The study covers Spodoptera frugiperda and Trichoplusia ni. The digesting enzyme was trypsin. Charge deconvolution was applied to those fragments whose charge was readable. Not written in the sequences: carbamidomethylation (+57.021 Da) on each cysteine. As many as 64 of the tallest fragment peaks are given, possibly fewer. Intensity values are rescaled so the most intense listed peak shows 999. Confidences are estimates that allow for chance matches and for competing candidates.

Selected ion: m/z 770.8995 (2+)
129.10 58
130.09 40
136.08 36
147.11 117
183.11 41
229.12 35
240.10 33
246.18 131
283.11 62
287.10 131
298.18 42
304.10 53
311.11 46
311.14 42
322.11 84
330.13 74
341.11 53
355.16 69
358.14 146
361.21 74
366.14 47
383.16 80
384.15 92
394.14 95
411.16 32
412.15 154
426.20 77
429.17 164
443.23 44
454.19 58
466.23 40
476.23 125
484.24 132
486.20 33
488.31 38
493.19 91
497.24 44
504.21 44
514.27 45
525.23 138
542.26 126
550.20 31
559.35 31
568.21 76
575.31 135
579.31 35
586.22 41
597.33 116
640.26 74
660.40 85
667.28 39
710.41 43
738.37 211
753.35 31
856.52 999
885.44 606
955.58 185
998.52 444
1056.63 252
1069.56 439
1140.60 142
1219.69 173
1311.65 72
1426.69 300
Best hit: SSM[Oxidation]YTVPVTADLLK (high, 99%)
Mods: oxidation on M3 | Molecular formula: C68H113N15O23S | Theoretical neutral mass: 1539.7854 Da | Error: -0.6 ppm | Explained intensity: 34% | Cleavages seen: 8 of 13 | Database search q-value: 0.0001 | Measured neutral mass: 1539.784 Da | Order taken from the database: S1-M3, P7-V8, D11-L13
What each peak is: y1-H2O (129.10); y1-NH3 (130.09); immonium Y (136.08); y1 (147.11); TVP internal (298.18); b3-H2O (304.10); b3 (322.11); PVTAD internal (484.24); y4 (488.31); y5 (559.35); b5-H2O (568.21); b5 (586.22); PVTADL internal (597.33); y6 (660.40); b6-H2O (667.28); y8 (856.52); y9 (955.58); y10 (1056.63); y11 (1219.69)